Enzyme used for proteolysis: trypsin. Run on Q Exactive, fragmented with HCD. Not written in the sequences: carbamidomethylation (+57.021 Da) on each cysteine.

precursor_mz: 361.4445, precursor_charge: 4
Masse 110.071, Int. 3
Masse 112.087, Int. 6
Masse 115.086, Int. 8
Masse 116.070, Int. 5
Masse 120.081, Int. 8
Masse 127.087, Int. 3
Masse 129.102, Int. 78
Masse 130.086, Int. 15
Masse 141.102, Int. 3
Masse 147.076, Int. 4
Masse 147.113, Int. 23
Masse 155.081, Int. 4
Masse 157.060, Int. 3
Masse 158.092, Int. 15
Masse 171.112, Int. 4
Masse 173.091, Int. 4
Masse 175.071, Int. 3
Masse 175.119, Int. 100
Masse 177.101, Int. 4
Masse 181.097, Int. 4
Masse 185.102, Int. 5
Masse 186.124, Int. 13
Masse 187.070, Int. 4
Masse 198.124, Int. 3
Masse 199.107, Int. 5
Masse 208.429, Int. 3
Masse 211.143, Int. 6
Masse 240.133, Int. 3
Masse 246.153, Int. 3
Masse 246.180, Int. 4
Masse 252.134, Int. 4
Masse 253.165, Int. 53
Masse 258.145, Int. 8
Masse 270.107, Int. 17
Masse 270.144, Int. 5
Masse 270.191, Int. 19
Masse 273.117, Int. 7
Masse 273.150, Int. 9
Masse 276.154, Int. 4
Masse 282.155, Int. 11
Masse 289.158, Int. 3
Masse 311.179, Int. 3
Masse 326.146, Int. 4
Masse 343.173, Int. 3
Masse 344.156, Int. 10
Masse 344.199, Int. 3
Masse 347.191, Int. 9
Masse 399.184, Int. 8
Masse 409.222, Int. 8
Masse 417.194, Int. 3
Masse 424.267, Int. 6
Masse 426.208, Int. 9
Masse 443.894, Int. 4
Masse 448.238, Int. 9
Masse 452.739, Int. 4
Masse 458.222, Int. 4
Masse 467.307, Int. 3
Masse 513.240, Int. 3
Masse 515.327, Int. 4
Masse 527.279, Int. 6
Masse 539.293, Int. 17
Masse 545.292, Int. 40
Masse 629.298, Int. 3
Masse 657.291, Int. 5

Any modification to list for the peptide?
No modification to report.

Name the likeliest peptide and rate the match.
1. IRPGDSSGKPTAEK: 99%

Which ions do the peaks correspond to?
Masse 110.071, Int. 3 [?]
Masse 112.087, Int. 6 [immonium R-NH3]
Masse 115.086, Int. 8 [?]
Masse 116.070, Int. 5 [?]
Masse 120.081, Int. 8 [?]
Masse 127.087, Int. 3 [b2-NH3(2+)]
Masse 129.102, Int. 78 [y1-H2O]
Masse 130.086, Int. 15 [y1-NH3]
Masse 141.102, Int. 3 [?]
Masse 147.076, Int. 4 [int. SS-CO]
Masse 147.113, Int. 23 [y1]
Masse 155.081, Int. 4 [int. PG]
Masse 157.060, Int. 3 [int. SS-H2O]
Masse 158.092, Int. 15 [?]
Masse 171.112, Int. 4 [int. PT-CO]
Masse 173.091, Int. 4 [int. TA]
Masse 175.071, Int. 3 [int. SS]
Masse 175.119, Int. 100 [b3-H2O(2+)]
Masse 177.101, Int. 4 [?]
Masse 181.097, Int. 4 [int. PT-H2O]
Masse 185.102, Int. 5 [?]
Masse 186.124, Int. 13 [int. GK]
Masse 187.070, Int. 4 [?]
Masse 198.124, Int. 3 [?]
Masse 199.107, Int. 5 [int. PT]
Masse 208.429, Int. 3 [?]
Masse 211.143, Int. 6 [?]
Masse 240.133, Int. 3 [?]
Masse 246.153, Int. 3 [?]
Masse 246.180, Int. 4 [?]
Masse 252.134, Int. 4 [int. PTA-H2O]
Masse 253.165, Int. 53 [b2-NH3]
Masse 258.145, Int. 8 [y2-H2O]
Masse 270.107, Int. 17 [int. PGD]
Masse 270.144, Int. 5 [int. PTA]
Masse 270.191, Int. 19 [b2]
Masse 273.117, Int. 7 [?]
Masse 273.150, Int. 9 [y5(2+)]
Masse 276.154, Int. 4 [y2]
Masse 282.155, Int. 11 [?]
Masse 289.158, Int. 3 [?]
Masse 311.179, Int. 3 [int. RPG]
Masse 326.146, Int. 4 [?]
Masse 343.173, Int. 3 [?]
Masse 344.156, Int. 10 [?]
Masse 344.199, Int. 3 [?]
Masse 347.191, Int. 9 [y3]
Masse 399.184, Int. 8 [int. PTAE]
Masse 409.222, Int. 8 [y8(2+)]
Masse 417.194, Int. 3 [?]
Masse 424.267, Int. 6 [b4]
Masse 426.208, Int. 9 [int. RPGD]
Masse 443.894, Int. 4 [y13(3+)]
Masse 448.238, Int. 9 [y4]
Masse 452.739, Int. 4 [y9(2+)]
Masse 458.222, Int. 4 [?]
Masse 467.307, Int. 3 [?]
Masse 513.240, Int. 3 [?]
Masse 515.327, Int. 4 [?]
Masse 527.279, Int. 6 [y5-H2O]
Masse 539.293, Int. 17 [b5]
Masse 545.292, Int. 40 [y5]
Masse 629.298, Int. 3 [?]
Masse 657.291, Int. 5 [?]

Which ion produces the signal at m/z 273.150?
The peak at m/z 273.150 belongs to y5(2+), i.e. the last 5 residues (PTAEK), charge 2+.

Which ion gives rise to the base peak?
What appears at m/z 175.119 is b3-H2O(2+), namely the first 3 residues (IRP), charge 2+ after loss of water.